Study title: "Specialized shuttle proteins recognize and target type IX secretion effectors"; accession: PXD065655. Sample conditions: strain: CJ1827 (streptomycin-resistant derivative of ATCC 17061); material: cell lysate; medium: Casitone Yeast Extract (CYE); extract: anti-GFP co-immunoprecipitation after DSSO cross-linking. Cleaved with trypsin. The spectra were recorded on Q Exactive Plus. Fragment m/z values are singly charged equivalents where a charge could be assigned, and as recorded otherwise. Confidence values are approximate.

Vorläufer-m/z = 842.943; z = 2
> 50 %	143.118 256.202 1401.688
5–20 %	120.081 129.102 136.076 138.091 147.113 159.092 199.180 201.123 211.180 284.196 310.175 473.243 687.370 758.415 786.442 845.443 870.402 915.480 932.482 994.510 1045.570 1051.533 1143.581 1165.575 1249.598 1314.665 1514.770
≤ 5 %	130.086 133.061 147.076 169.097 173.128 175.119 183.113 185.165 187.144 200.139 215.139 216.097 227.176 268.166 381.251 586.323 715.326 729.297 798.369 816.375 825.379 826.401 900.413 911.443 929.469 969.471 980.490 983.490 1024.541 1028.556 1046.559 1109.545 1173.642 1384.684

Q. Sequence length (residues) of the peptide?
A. Residues: 14.

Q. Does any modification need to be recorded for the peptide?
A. Yes - carbamidomethylation on the N-terminus.

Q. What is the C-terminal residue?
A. K = lysine.

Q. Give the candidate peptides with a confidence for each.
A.
- [+57.0215]-LLSGNDLEVTLYYK - very likely, 85%
- none of these - long shot, 15%

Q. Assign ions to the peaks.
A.
| m/z | ion |
|---|---|
| 129.102 | y1-H2O |
| 130.086 | y1-NH3 |
| 136.076 | Imm-Y |
| 143.118 | a1 |
| 147.113 | y1 |
| 173.128 | internal-LS-CO |
| 183.113 | internal-LS-H2O |
| 187.144 | internal-TL-CO |
| 201.123 | internal-LS |
| 215.139 | internal-TL |
| 256.202 | a2 |
| 284.196 | b2 |
| 310.175 | y2 |
| 473.243 | y3 |
| 586.323 | y4 |
| 687.370 | y5 |
| 786.442 | y6 |
| 915.480 | y7 |
| 1028.556 | y8 |
| 1143.581 | y9 |
| 1314.665 | y11 |
| 1401.688 | y12 |
| 1514.770 | y13 |